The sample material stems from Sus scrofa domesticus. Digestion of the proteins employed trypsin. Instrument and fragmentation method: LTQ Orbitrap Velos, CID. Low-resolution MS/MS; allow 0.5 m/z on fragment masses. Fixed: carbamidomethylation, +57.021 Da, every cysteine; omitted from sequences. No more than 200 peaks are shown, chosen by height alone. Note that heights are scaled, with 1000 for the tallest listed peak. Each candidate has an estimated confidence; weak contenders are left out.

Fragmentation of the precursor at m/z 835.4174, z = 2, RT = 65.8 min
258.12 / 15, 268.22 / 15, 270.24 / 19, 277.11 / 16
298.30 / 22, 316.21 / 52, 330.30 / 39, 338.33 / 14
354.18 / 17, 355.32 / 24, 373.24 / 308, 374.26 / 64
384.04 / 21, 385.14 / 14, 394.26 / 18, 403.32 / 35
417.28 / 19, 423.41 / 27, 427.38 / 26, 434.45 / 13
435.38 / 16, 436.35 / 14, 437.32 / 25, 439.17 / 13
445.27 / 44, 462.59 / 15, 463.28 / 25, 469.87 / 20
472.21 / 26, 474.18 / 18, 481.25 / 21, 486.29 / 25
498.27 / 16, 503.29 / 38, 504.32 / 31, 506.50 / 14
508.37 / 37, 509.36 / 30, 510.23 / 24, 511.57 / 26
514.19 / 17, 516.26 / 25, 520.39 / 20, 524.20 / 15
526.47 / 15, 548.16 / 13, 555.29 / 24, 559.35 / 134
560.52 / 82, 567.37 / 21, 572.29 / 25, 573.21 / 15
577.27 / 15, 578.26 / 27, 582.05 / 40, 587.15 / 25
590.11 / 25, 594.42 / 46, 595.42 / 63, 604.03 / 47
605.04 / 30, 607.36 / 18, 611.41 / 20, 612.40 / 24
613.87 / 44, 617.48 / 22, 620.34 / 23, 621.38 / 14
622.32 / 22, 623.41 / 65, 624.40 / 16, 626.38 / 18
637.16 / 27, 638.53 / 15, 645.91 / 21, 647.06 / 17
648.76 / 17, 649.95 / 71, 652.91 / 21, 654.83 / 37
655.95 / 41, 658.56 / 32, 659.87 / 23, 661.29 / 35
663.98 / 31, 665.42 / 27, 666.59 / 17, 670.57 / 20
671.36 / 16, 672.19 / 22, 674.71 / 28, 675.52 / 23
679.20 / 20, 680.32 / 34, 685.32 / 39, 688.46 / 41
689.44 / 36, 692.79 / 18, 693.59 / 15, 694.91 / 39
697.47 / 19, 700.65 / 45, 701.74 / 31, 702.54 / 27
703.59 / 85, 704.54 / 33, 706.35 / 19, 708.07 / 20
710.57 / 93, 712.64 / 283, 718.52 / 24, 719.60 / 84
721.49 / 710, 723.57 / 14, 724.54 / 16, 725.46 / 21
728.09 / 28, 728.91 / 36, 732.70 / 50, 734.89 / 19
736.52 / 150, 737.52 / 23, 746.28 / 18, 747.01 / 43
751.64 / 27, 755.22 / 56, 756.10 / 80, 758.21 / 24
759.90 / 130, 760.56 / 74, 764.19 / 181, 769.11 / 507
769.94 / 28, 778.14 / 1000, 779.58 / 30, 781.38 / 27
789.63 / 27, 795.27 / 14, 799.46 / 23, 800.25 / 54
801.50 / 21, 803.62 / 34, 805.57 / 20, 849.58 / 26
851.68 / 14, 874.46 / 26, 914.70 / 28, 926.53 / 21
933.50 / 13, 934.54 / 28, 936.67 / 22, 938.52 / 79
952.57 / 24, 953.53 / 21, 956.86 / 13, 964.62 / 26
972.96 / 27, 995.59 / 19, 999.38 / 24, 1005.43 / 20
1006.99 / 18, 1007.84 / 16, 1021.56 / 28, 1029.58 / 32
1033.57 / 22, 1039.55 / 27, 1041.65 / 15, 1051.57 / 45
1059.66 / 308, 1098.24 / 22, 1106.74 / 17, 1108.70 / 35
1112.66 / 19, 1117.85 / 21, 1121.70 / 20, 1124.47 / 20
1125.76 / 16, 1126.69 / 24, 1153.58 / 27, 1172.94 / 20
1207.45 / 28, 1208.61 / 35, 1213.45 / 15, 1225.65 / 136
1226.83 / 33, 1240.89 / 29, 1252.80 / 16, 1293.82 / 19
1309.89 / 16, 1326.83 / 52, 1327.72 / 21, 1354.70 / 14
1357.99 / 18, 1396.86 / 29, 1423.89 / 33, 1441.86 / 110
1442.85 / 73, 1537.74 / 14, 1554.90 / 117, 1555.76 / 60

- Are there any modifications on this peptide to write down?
  No, none to report.

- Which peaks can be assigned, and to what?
  445.27 -> y4, 934.54 -> y9, 508.37 -> b5, 623.41 -> b6, 736.52 -> b7, 938.52 -> b9, 1039.55 -> b10, 1126.69 -> b11, 1225.65 -> b12, 1326.83 -> b13, 1441.86 -> b14, 721.49 -> b14^2, 1554.90 -> b15, 778.14 -> b15^2, 1029.58 -> y10-18, 718.52 -> b7-18, 1021.56 -> b10-18, 1108.70 -> b11-18, 712.64 -> b14-18^2, 769.11 -> b15-18^2, 595.42 -> a6, 624.40 -> b6 iso1, 737.52 -> b7 iso1, 1226.83 -> b12 iso1, 1327.72 -> b13 iso1, 1442.85 -> b14 iso1, 1555.76 -> b15 iso1

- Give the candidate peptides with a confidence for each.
    LHSGIDLSDTSVTDLP: 99%

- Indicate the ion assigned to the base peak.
  You are looking at b15^2 at m/z 778.14, which corresponds to the first 15 residues (LHSGIDLSDTSVTDL), charge 2+.

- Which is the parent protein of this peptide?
  Isoaspartyl peptidase/L-asparaginase (ASRGL1, A0A4X1VGM4), residues 306 to 321; it is shared, with other genes numbering 3.

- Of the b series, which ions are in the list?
  b5, b6, b7, b9, b10, b11, b12, b13, b14 and b15.